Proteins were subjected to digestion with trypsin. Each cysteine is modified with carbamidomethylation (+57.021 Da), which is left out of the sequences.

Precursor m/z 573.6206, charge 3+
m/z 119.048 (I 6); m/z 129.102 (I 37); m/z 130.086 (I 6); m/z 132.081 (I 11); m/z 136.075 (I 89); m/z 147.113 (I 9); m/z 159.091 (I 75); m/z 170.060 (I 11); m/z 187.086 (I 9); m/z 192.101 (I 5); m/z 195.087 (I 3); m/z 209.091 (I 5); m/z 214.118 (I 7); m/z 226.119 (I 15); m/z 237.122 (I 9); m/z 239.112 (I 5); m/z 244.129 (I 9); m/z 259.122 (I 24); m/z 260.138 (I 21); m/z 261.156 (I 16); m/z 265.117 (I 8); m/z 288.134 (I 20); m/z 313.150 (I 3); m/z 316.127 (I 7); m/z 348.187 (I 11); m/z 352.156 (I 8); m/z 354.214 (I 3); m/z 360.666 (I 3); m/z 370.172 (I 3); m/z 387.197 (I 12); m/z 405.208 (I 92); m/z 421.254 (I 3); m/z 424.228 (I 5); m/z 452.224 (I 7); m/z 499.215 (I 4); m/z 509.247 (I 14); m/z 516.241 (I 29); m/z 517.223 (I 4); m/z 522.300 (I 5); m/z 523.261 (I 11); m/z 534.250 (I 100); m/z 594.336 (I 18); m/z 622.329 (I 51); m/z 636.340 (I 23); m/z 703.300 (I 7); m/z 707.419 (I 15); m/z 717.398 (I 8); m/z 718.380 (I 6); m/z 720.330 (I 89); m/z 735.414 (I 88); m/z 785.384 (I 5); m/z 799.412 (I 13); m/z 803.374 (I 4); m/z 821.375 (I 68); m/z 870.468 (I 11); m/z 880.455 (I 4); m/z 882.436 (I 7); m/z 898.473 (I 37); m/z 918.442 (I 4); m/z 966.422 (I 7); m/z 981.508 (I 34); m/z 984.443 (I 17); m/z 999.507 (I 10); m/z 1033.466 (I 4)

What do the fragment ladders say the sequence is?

In neutral form, the 3+ precursor at m/z 573.6206 has a mass of 1717.840 Da.

With water plus a proton (19.018) as the starting point, the y ladder from the C-terminus reads:
y1 147.113: +128.095 = K
y2 261.156: +114.043 = N
y3 348.187: +87.031 = S
y4 405.208: +57.021 = G
y5 534.250: +129.042 = E
y6 720.330: +186.080 = W
y7 821.375: +101.045 = T
y8 984.443: +163.068 = Y
How far from the last y ion to MH+? 734.40 = residues not identified by this step

The b-ion series, read from the N-terminus, with a start of 1.007 (one proton):
b2 214.118: +213.111 = a gap (could be G + R, or N + V, in either order)
b4 452.224: +238.106 = a gap (could be H + T, in either order)
b5 509.247: +57.023 = G
b6 622.329: +113.082 = L/I
b7 735.414: +113.085 = L/I
b8 898.473: +163.059 = Y

These steps get as far as [gap 213.111][gap 238.106]GLLYTWEGSNK, leaving the gaps open. Leu and Ile weigh the same, so both are written L.

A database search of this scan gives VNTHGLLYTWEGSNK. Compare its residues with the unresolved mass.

213.111 = VN (calculated 213.111)
238.106 = TH (calculated 238.107)
Total: 1717.842 Da calculated, 1717.840 Da from the precursor.

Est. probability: 0.99
Peaks accounted for: 534.250 (y5), 405.208 (y4), 136.075 (imm(Y)), 720.330 (y6), 735.414 (b7), 159.091 (imm(W)), 821.375 (y7), 622.329 (b6), 129.102 (y1-H2O), 898.473 (b8), 981.508 (b9-H2O), 516.241 (y5-H2O), 260.138 (internal TW-CO), 288.134 (internal TW), 594.336 (a6), 984.443 (y8), 261.156 (y2), 707.419 (a7), 509.247 (b5), 387.197 (y4-H2O), 348.187 (y3), 244.129 (y2-NH3), 237.122 (internal YT-CO), 147.113 (y1), 717.398 (b7-H2O), 265.117 (internal YT), 352.156 (y6-NH3^2), 703.300 (y6-NH3), 452.224 (b4), 966.422 (y8-H2O), 316.127 (internal WE), 214.118 (b2), 718.380 (b7-NH3), 130.086 (y1-NH3), 424.228 (a4), 239.112 (internal TH), 880.455 (b8-H2O), 803.374 (y7-H2O), 517.223 (y5-NH3), 421.254 (internal HGLL), 360.666 (y6^2), 195.087 (internal HG)